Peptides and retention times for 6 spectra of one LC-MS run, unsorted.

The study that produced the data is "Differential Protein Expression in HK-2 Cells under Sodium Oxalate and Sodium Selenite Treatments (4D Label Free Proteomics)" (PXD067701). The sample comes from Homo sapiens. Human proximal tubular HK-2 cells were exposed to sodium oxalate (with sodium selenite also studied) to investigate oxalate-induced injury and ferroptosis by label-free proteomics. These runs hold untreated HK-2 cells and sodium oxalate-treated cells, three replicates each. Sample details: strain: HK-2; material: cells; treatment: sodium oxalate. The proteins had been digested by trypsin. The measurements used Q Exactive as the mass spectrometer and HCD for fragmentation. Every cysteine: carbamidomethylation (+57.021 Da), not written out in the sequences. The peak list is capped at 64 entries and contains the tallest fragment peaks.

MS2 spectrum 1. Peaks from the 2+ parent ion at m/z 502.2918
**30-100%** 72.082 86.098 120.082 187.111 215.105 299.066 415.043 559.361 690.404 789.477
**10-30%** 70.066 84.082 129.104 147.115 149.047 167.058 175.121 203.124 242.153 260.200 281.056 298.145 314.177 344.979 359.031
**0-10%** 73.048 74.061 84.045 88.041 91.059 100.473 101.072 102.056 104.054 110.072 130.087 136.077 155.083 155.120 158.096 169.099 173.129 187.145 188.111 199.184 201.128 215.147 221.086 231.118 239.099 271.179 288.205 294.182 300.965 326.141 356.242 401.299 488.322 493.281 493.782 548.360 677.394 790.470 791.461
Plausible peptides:
* DVVMASLLR (confidence 99%)
Peak identities: 175.121 = y1; 288.205 = y2; 401.299 = y3; 488.322 = y4; 559.361 = y5; 690.404 = y6; 789.477 = y7; 215.105 = b2; 314.177 = b3; 158.096 = y1-NH3; 271.179 = y2-NH3; 88.041 = a1; 187.111 = a2; 493.281 = precursor-H2O^2; 493.782 = precursor-NH3^2; 173.129 = internal SL-CO; 201.128 = internal SL; 203.124 = internal VM-CO; 231.118 = internal VM; 72.082 = imm. V; 86.098 = imm. L/I; 104.054 = imm. M
Retention time: 73.4 min

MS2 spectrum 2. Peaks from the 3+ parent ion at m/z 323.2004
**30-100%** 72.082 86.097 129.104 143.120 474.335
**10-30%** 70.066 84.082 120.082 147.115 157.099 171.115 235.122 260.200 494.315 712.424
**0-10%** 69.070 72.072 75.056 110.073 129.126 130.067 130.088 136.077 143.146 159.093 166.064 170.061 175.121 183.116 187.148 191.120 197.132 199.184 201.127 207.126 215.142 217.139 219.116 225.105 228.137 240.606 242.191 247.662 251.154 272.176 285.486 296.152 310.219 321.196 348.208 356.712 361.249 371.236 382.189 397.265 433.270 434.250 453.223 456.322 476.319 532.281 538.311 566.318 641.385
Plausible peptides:
* VGVAFPHIK (confidence 99%)
Peak identities: 147.115 = y1; 260.200 = y2; 397.265 = y3; 494.315 = y4; 247.662 = y4^2; 641.385 = y5; 321.196 = y5^2; 712.424 = y6; 356.712 = y6^2; 157.099 = b2; 130.088 = y1-NH3; 242.191 = y2-H2O; 129.104 = a2; 143.120 = internal VA-CO; 171.115 = internal VA; 191.120 = internal AF-CO; 207.126 = internal PH-CO; 219.116 = internal AF; 228.137 = internal GVA; 235.122 = internal PH; 251.154 = internal HI; 348.208 = internal PHI; 382.189 = internal FPH; 70.066 = imm. P; 72.082 = imm. V; 84.082 = imm. K-NH3; 86.097 = imm. L/I; 110.073 = imm. H; 120.082 = imm. F
Retention time: 31.4 min

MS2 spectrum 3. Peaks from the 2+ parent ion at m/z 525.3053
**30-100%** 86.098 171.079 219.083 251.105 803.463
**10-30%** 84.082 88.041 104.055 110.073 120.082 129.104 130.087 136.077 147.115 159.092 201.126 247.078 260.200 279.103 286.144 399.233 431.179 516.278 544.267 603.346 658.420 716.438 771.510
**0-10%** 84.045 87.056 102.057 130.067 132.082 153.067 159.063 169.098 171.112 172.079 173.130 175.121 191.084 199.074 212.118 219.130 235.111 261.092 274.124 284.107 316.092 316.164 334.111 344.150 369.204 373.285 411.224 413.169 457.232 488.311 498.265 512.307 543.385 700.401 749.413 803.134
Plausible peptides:
* DYIDGILIK (confidence 99%)
Peak identities: 147.115 = y1; 260.200 = y2; 373.285 = y3; 543.385 = y5; 658.420 = y6; 771.510 = y7; 279.103 = b2; 129.104 = y1-H2O; 130.087 = y1-NH3; 261.092 = b2-H2O; 88.041 = a1; 251.105 = a2; 286.144 = internal IDG; 84.082 = imm. K-NH3; 86.098 = imm. L/I; 136.077 = imm. Y
Retention time: 75.2 min

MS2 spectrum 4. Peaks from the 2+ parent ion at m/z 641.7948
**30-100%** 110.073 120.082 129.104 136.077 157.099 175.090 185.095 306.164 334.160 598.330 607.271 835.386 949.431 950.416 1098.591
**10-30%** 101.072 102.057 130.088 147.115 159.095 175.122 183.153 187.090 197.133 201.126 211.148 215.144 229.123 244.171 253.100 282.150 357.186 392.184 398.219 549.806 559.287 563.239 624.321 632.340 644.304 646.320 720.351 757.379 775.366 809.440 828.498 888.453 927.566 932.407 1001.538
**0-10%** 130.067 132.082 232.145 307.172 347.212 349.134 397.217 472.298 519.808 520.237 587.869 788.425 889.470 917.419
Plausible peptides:
* FWNDISQCGR (confidence 99%)
Peak identities: 175.122 = y1; 232.145 = y2; 520.237 = y4; 607.271 = y5; 720.351 = y6; 835.386 = y7; 949.431 = y8; 334.160 = b2; 563.239 = b4; 932.407 = y8-NH3; 306.164 = a2; 101.072 = imm. Q; 120.082 = imm. F; 159.095 = imm. W
Retention time: 28.5 min

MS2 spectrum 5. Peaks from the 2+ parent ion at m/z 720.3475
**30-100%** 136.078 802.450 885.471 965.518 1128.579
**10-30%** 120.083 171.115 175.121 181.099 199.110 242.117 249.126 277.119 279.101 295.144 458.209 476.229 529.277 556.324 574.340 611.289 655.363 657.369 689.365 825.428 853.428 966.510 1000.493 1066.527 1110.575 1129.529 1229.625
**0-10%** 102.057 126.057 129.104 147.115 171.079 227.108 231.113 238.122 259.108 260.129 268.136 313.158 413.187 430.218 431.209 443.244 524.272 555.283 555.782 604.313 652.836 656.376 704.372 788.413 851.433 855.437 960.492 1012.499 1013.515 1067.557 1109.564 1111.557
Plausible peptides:
* EFYDPMTPVNAR (confidence 99%)
Peak identities: 175.121 = y1; 556.324 = y5; 657.369 = y6; 788.413 = y7; 885.471 = y8; 1000.493 = y9; 277.119 = b2; 259.108 = b2-H2O; 102.057 = a1; 249.126 = a2; 120.083 = imm. F; 136.078 = imm. Y
Retention time: 47.5 min

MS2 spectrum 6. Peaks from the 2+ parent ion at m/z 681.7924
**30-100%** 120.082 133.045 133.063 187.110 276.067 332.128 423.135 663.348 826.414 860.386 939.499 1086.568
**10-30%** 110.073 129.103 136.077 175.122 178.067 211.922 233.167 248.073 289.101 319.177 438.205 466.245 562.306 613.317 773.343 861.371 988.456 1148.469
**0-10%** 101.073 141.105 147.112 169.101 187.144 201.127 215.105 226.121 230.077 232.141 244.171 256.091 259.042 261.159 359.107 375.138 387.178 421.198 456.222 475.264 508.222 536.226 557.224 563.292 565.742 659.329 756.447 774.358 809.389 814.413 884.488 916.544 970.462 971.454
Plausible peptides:
* DVCQSCFFSGR (confidence 99%)
Peak identities: 175.122 = y1; 232.141 = y2; 319.177 = y3; 466.245 = y4; 613.317 = y5; 773.343 = y6; 387.178 = y6^2; 860.386 = y7; 988.456 = y8; 1148.469 = y9; 215.105 = b2; 375.138 = b3; 565.742 = y9-H2O^2; 187.110 = a2; 101.073 = imm. Q; 120.082 = imm. F; 133.045 = imm. C(cam)
Retention time: 31.0 min